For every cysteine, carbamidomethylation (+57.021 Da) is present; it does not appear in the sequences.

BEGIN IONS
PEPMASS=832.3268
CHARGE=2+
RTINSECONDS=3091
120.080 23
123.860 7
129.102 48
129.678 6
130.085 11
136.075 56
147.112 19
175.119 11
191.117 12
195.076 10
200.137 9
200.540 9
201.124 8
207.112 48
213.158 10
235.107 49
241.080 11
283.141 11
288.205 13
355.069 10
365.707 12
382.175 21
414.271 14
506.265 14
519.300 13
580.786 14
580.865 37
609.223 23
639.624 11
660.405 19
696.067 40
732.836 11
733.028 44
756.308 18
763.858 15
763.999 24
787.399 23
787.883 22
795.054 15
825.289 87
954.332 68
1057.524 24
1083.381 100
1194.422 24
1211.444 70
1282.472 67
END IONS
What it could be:
* AYFAQEESECCNR	99%
Elemental formula: C67H98N20O26S2
Matched intensity: 53%
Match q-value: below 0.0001
Residues whose order the peaks leave open: A1-Y2, S8-E9, C10-N12
Fragment matches:
mz,ion
175.12,y(1)
609.22,y(4)
825.29,y(6)
954.33,y(7)
1083.38,y(8)
1211.44,y(9)
1282.47,y(10)
235.11,b(2)
382.18,b(3)
1194.42,y(9)-NH3
207.11,a(2)
120.08,imm(F)
136.08,imm(Y)

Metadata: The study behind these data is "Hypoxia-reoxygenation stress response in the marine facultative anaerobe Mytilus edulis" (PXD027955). In terms of species, the sample is from Mytilus edulis. Recorded for this sample: material: digestive gland mitochondria; extract: phosphoprotein enrichment; treatment: normoxic control. Digestion was done with trypsin. Note that the instrument was Q Exactive.